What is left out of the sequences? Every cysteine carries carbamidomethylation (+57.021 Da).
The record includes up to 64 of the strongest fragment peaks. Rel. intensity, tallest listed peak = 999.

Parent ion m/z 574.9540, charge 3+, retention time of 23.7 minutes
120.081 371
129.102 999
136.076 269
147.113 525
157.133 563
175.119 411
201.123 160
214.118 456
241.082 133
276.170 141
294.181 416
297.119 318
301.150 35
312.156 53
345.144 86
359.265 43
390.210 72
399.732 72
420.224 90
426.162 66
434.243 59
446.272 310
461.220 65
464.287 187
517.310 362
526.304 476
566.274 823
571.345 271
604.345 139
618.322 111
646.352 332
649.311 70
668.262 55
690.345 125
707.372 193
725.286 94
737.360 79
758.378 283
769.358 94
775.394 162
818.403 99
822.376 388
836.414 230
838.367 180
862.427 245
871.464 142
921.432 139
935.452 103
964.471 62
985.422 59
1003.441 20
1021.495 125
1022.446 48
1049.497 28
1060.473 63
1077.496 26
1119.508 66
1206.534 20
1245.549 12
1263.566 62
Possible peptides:
* AIFKGSPCSEEAGTLR 0.99
Modified residues: only the fixed ones
Molecular formula: C73H119N21O25S
Monoisotopic mass: 1721.8407 Da
Share of listed intensity explained: 28%
Protein: Fanconi anemia group I protein (FANCI, Q9NVI1)
Position in protein: 49-64
Species: Homo sapiens
Stretches of unproven order: A1-K4, P7-C8, G13-L15
Assigned peaks:
  120.08 imm(F)
  157.13 a(2)
  175.12 y(1)
  420.22 int FKGS
  446.27 y(4)
  517.31 b(5)
  604.35 b(6)
  646.35 y(6)
  775.39 y(7)
  862.43 y(8)
  1060.47 b(10)-NH3
  1077.50 b(10)
  1119.51 y(10)
  1206.53 b(11)
  1245.55 y(12)-H2O
  1263.57 y(12)

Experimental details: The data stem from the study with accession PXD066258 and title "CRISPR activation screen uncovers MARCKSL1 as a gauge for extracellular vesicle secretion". The sample was prepared from Homo sapiens. For digestion, trypsin was used. Precursor fragmentation: HCD.